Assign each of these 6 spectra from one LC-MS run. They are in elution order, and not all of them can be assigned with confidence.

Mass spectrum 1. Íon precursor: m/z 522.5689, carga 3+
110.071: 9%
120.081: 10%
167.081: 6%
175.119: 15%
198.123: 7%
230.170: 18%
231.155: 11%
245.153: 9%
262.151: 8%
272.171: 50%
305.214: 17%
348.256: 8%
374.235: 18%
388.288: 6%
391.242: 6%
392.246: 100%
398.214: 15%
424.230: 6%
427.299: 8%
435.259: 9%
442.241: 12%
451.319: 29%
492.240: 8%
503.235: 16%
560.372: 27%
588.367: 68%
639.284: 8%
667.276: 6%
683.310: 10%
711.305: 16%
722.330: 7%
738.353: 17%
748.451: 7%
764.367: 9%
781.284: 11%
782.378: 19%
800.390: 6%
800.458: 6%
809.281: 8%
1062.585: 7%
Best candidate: [+304.2071]-SPVVS[+79.9663]GDTS[+79.9663]PR (confidence 90%); [+304.2071]-SPVVS[+79.9663]GDT[+79.9663]SPR (confidence 5%)
Mass error: -0.7 ppm | Backbone bonds with an ion: 4 of 10 | Measured neutral mass: 1564.685 Da
Interpreted peaks (best match): 175.119 (y1), 272.171 (y2), 392.246 (b1), 588.367 (b3), 442.241 (y4-H3PO4), 781.284 (y7-H3PO4), 560.372 (a3), 305.214 (cleaved tag)

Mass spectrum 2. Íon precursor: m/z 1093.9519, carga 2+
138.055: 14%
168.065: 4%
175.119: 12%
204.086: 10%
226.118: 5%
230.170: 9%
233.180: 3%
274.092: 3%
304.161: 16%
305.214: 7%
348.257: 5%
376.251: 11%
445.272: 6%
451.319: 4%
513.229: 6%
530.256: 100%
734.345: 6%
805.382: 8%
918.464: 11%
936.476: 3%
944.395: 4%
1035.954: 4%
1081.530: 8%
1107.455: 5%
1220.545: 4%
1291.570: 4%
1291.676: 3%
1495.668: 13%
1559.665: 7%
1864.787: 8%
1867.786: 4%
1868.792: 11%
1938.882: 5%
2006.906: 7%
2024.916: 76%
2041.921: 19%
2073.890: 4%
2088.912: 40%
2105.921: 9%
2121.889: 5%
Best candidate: [+304.2071]-AS[+79.9663]C[+57.0215]EALYSEM[+15.9949]DPEER (confidence 99%)
Mass error: +1.0 ppm | Backbone bonds with an ion: 4 of 14 | Measured neutral mass: 2185.889 Da
Interpreted peaks: 175.119 (y1), 304.161 (y2), 530.256 (y4), 376.251 (b1), 513.229 (y4-NH3), 944.395 (y8-CH4SO), 1107.455 (y9-CH4SO), 1220.545 (y10-CH4SO), 445.272 (b2-H3PO4), 734.345 (b4-H3PO4), 805.382 (b5-H3PO4), 918.464 (b6-H3PO4), 1081.530 (b7-H3PO4), 1559.665 (b11-H3PO4), 348.257 (a1), 305.214 (cleaved tag)

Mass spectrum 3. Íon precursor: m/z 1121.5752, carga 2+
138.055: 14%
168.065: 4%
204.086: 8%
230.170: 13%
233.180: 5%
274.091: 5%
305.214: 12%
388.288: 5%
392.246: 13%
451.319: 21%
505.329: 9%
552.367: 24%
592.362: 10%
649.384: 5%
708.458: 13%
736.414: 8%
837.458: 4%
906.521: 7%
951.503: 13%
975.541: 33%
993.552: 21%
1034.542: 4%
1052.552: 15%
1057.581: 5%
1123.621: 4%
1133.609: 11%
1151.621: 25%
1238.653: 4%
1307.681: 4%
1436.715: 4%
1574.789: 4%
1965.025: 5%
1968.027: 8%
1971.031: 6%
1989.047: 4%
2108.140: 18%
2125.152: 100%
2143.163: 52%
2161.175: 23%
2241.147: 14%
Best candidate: [+304.2071]-SLSGSTNTVSS[+79.9663]EGVTK[+304.2071] (confidence 98%)
Mass error: -1.3 ppm | Backbone bonds with an ion: 13 of 15 | Organism: Rattus norvegicus | Measured neutral mass: 2241.136 Da
Interpreted peaks: 451.319 (y1), 552.367 (y2), 708.458 (y4), 392.246 (b1), 505.329 (b2), 592.362 (b3), 649.384 (b4), 736.414 (b5), 837.458 (b6), 951.503 (b7), 1052.552 (b8), 1151.621 (b9), 1238.653 (b10), 906.521 (y6-H3PO4), 993.552 (y7-H3PO4), 1034.542 (b8-H2O), 1133.609 (b9-H2O), 1307.681 (b11-H3PO4), 1436.715 (b12-H3PO4), 1123.621 (a9), 305.214 (cleaved tag)

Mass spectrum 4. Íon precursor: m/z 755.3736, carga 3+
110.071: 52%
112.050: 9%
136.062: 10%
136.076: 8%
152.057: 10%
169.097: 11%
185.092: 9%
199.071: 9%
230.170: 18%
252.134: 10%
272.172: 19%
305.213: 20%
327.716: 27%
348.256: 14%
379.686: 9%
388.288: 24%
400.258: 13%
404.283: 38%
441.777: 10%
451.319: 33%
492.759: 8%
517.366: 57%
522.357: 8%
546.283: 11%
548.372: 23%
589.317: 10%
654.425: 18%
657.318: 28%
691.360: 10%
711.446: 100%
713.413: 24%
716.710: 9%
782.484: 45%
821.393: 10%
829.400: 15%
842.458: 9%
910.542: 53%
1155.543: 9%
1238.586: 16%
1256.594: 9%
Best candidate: [+304.2071]-VLHGAQTS[+79.9663]DEEK[+304.2071]DF (confidence 85%); [+304.2071]-VLHGAQT[+79.9663]SDEEK[+304.2071]DF (confidence 10%)
Mass error: -1.3 ppm | Backbone bonds with an ion: 8 of 13 | Organism: Rattus norvegicus | Measured neutral mass: 2263.099 Da
Interpreted peaks (best match): 713.413 (y3), 842.458 (y4), 404.283 (b1), 517.366 (b2), 654.425 (b3), 327.716 (b3^2+), 711.446 (b4), 782.484 (b5), 910.542 (b6), 1155.543 (y7-H3PO4), 1256.594 (y8-H3PO4), 110.071 (imm H), 305.213 (cleaved tag)

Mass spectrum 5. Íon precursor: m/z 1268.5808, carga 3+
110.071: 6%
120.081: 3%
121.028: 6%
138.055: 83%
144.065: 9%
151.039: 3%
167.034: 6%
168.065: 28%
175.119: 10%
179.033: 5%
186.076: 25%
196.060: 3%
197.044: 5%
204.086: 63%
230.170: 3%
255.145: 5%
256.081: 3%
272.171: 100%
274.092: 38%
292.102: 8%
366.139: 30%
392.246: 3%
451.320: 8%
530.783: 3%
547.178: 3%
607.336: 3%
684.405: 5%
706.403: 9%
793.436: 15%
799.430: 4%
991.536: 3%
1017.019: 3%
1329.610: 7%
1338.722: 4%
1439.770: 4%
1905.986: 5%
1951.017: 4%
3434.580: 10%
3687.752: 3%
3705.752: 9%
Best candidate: [+304.2071]-SQSVSPTSFLTISHEGSEES[+79.9663]PC[+57.0215]SADDLLADPR (confidence 75%); [+304.2071]-SQSVSPTSFLTISHEGS[+79.9663]EESPC[+57.0215]SADDLLADPR (confidence 10%)
Organism: Rattus norvegicus | Measured neutral mass: 3802.721 Da
Interpreted peaks (best match): 175.119 (y1), 272.171 (y2), 684.405 (y6), 799.430 (y7), 1329.610 (y12), 392.246 (b1), 607.336 (b3), 706.403 (b4), 793.436 (b5), 991.536 (b7), 1338.722 (b10), 1439.770 (b11), 1905.986 (b15), 255.145 (y2-NH3), 1017.019 (b17-NH3^2+), 3434.580 (b30-H3PO4), 110.071 (imm H), 120.081 (imm F)

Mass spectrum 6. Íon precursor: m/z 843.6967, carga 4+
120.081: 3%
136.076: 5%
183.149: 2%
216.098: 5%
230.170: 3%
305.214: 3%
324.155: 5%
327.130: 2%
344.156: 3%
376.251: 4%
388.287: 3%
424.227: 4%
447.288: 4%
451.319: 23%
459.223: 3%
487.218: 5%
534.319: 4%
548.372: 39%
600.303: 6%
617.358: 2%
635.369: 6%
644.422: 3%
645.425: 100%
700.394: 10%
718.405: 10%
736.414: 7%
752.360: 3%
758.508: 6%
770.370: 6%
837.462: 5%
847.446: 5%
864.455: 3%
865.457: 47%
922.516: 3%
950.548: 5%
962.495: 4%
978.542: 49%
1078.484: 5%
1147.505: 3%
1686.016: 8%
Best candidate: [+304.2071]-AASTTELPPEYLT[+79.9663]SPLSQQSQLPPK[+304.2071] (confidence 30%); [+304.2071]-AASTTELPPEYLTS[+79.9663]PLSQQSQLPPK[+304.2071] (confidence 25%); [+304.2071]-AASTTELPPEYLTSPLSQQS[+79.9663]QLPPK[+304.2071] (confidence 15%); [+304.2071]-AASTTELPPEY[+79.9663]LTSPLSQQSQLPPK[+304.2071] (confidence 10%)
Measured neutral mass: 3370.758 Da
Interpreted peaks (best match): 451.319 (y1), 548.372 (y2), 645.425 (y3), 758.508 (y4), 376.251 (b1), 447.288 (b2), 534.319 (b3), 635.369 (b4), 736.414 (b5), 865.457 (b6), 978.542 (b7), 617.358 (b4-H2O), 718.405 (b5-H2O), 847.446 (b6-H2O), 837.462 (a6), 950.548 (a7), 216.098 (internal-SQ), 324.155 (internal-PPE), 344.156 (internal-SQQ), 487.218 (internal-PPEY), 600.303 (internal-PPEYL), 136.076 (imm Y), 305.214 (cleaved tag)

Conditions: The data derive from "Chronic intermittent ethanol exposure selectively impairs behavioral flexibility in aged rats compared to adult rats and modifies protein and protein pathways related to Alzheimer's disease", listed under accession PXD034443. Sample: Rattus norvegicus. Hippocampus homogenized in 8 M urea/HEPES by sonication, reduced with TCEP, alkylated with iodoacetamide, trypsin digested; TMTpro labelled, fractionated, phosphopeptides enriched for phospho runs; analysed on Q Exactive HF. Sample details: material: hippocampus; time: aged (70 weeks old at start); extract: phosphopeptide enrichment; tmt mix: ethanol gavage and water gavage rats; fraction: 11. Protease used: trypsin. The instrument used was Q Exactive HF.